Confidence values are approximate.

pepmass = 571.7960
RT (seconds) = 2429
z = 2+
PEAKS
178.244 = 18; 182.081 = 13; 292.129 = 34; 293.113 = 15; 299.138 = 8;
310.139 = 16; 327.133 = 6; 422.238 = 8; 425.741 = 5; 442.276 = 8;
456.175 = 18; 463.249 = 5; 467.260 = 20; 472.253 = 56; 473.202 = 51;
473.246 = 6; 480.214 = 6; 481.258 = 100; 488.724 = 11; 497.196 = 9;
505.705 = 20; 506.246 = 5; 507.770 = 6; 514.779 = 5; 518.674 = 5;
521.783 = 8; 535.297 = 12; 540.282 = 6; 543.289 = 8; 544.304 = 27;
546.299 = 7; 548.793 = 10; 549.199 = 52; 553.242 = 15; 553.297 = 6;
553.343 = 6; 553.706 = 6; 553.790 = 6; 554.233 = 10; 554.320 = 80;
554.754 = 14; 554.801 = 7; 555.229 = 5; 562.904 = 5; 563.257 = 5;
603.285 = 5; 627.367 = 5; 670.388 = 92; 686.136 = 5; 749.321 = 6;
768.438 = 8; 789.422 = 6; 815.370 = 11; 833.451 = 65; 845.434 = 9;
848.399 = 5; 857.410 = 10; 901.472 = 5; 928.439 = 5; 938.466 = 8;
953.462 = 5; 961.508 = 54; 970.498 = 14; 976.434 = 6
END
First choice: TAIREVYQY [very strong]
Mods: none
Intensity explained: 51%
Bonds covered: 6 of 8
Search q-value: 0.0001
Protein: Protein lin-7 homolog A (LIN7A, O14910)
Neutral mass: 1141.577 Da
Ions assigned: 182.081 y1, 292.129 y2-18, 293.113 y2-17, 310.139 y2, 442.276 b4, 456.175 y3-17, 472.253 b8-18(2+), 473.202 y3, 481.258 b8(2+), 670.388 b6, 833.451 b7, 857.410 y6, 953.462 y7-17, 961.508 b8, 970.498 y7

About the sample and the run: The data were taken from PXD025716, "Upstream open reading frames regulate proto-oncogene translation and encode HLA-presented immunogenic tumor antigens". The sample was sourced from Homo sapiens. Experimental condition: material: CD34-enriched hematopoietic progenitor cells from mobilized blood; clinical group: benign (no hematological malignancy); extract: HLA class I peptides (W6/32 immunoaffinity); method: nano-LC-MS/MS, Orbitrap Fusion Lumos, CID, positive. No enzymatic digestion preceded the measurement of these peptides. Ion dissociation was performed by CID.